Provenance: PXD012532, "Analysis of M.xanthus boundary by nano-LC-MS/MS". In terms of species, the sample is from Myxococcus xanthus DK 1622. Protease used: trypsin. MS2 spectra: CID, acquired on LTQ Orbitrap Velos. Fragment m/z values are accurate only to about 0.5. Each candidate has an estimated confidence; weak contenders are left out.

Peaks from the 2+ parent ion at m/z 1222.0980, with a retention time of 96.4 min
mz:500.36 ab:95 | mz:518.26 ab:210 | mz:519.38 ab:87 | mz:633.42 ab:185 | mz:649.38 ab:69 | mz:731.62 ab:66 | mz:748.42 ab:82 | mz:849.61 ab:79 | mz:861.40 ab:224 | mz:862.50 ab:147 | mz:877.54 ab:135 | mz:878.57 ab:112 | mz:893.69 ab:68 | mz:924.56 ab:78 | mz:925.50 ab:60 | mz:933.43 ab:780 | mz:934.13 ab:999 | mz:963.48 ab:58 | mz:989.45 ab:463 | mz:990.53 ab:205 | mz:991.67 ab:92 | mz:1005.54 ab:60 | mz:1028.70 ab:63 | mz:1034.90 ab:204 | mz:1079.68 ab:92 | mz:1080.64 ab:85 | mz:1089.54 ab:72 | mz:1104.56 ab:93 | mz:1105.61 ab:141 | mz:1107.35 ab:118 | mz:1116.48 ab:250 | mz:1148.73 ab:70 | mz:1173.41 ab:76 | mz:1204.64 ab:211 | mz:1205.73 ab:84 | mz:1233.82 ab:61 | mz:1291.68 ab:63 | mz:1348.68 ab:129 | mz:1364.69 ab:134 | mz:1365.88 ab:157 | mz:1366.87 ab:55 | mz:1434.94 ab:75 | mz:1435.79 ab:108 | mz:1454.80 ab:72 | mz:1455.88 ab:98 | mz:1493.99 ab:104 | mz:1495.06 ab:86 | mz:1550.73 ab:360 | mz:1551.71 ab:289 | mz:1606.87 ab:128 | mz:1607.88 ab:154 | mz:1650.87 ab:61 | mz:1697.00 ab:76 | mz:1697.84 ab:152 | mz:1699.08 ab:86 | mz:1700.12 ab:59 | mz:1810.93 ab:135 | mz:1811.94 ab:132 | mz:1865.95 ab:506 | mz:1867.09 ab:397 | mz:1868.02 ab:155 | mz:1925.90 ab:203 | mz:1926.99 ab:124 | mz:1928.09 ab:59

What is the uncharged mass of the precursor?
With 1.00728 as the proton mass, (m/z − 1.00728) × 2 = 2442.181 Da.

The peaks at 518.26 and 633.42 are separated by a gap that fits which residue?
With a residue mass of 115.03, aspartate (D) matches the gap of 115.16.

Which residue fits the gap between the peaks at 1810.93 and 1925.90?
The gap comes to 114.97. The residue that fits is aspartate (D), residue mass 115.03.

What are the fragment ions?
500.36 y4-H2O; 518.26 y4; 519.38 y4 13C; 633.42 y5; 748.42 y6; 849.61 y14++; 861.40 y7; 862.50 y7 13C; 924.56 y16-H2O++; 933.43 y16++; 963.48 b17++; 989.45 y8; 990.53 y8 13C; 1104.56 y9; 1116.48 y19++; 1364.69 y11; 1454.80 b13; 1550.73 y13; 1551.71 y13 13C; 1697.84 y14; 1810.93 b16; 1811.94 b16 13C; 1865.95 y16; 1867.09 y16 13C; 1925.90 b17; 1926.99 b17 13C

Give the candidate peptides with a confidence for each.
VIYSDPAFGEFLDKLDDEEIK (secure, 99%)

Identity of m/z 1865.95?
The signal at m/z 1865.95 corresponds to y16, namely the last 16 residues (PAFGEFLDKLDDEEIK), charge 1+.